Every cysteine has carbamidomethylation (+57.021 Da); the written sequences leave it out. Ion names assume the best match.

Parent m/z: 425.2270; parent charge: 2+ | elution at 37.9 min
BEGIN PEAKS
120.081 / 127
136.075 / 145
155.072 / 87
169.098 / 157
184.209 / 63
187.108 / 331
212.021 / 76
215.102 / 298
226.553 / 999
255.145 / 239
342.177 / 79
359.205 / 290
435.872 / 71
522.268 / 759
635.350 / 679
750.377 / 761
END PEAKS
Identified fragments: 750.38 y6; 522.27 y4; 635.35 y5; 187.11 a2; 215.10 b2; 359.21 y3; 255.15 y2-NH3; 136.08 Imm-Y; 342.18 y3-NH3
Suggested sequence: VDIYSPR
Chance of being right: 99%
Modifications: none; Chemical formula: C38H60N10O12; Calculated mass: 848.4392 Da; Explained intensity: 69%; Measured neutral mass: 848.439 Da; Cleavage: one end was not made by the enzyme

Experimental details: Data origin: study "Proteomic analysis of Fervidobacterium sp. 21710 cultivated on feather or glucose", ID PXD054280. The study asks which enzymes the thermophilic anaerobic bacterium Fervidobacterium sp. 21710 uses to degrade chicken feather keratin. Cells were grown with feather or glucose as sole carbon source, and both the cellular proteome and the exoproteome were analysed by label-free shotgun proteomics and compared between feather and glucose cultures. Proteolytic enzyme: trypsin. What were the spectra measured on? Orbitrap Exploris 480.